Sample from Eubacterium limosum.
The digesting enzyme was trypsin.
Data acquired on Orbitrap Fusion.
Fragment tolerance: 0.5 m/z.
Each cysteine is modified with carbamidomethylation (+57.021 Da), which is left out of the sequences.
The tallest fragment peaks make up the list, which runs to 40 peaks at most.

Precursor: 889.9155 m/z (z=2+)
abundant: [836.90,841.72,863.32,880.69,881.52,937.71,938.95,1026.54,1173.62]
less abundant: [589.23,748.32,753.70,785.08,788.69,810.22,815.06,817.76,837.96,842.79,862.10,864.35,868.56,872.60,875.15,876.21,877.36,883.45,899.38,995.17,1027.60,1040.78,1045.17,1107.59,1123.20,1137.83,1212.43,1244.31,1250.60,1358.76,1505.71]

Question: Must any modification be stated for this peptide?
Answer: Nope.

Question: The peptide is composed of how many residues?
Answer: 15 residues.

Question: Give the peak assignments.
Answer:
589.23	b5-NH3
748.32	y7
753.70	y13^2
810.22	y14^2
863.32	y8
864.35	y8 13C
880.69	prec-H2O^2
899.38	b7-NH3
1026.54	y9
1027.60	y9 13C
1173.62	y10
1358.76	y12
1505.71	y13

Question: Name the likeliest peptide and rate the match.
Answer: CIFNAFYDSMGNLVK
Certainty: 99%
Competing matches: none found

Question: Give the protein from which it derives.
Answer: Uncharacterized protein (B2M23_00660, A0AAC9QR19), residues 1736 to 1750.

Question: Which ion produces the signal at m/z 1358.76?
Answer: The peak at m/z 1358.76 comes from y12, that is, the last 12 residues (NAFYDSMGNLVK), charge 1+.